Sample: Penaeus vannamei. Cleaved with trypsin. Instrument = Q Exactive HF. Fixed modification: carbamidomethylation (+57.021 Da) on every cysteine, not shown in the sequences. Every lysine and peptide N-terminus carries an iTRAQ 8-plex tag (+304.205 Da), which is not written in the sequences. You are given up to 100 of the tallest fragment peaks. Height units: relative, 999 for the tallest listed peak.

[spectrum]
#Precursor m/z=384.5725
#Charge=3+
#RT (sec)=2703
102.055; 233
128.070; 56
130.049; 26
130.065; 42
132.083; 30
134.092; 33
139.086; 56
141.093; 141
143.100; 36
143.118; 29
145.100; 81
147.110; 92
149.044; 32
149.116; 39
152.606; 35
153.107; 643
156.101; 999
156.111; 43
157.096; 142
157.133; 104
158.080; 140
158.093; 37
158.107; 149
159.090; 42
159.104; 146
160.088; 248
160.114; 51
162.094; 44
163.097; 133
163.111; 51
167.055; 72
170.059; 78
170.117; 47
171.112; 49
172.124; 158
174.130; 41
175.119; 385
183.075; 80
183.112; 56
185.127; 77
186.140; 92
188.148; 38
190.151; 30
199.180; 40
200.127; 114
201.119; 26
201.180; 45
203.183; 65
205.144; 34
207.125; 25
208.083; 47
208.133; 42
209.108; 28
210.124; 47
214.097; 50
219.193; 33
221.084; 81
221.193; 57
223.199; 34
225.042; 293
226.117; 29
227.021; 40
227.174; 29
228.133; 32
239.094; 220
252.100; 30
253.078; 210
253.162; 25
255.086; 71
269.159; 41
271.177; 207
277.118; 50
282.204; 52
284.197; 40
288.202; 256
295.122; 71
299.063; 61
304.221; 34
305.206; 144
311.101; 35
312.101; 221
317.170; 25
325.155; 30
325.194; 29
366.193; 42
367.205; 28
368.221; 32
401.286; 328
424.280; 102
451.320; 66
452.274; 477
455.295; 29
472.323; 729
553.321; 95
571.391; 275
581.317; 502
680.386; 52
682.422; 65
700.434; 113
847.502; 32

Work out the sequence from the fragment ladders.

Precursor neutral mass is 1150.696 Da (m/z 384.5725, charge state 3+).

Reading from the C-terminal end, the y series starts at water plus a proton (19.018):
y1 175.119: +156.101 = R
y2 288.202: +113.083 = L/I
y3 401.286: +113.084 = L/I
y4 472.323: +71.037 = A
y5 571.391: +99.068 = V
y6 700.434: +129.043 = E
From the final y ion to the whole peptide (MH+): 451.27 = F with the terminal +304.21

b series (read from the N-terminus; start 1.007, a proton):
b2 581.317: +580.310 = a gap (could be E + F, after taking off the terminal +304.21, in either order)
b3 680.386: +99.069 = V

So the match is FEVAIIR, and its mass works out to 1150.702 Da. The mass differences alone cannot distinguish L from I.

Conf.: 99%
Matched peaks:
102.055: E immonium
158.093: y(1)-NH3
175.119: y(1)
271.177: y(2)-NH3
284.197: int VAI
288.202: y(2)
401.286: y(3)
455.295: y(4)-NH3
472.323: y(4)
571.391: y(5)
581.317: b(2)
680.386: b(3)
682.422: y(6)-H2O
700.434: y(6)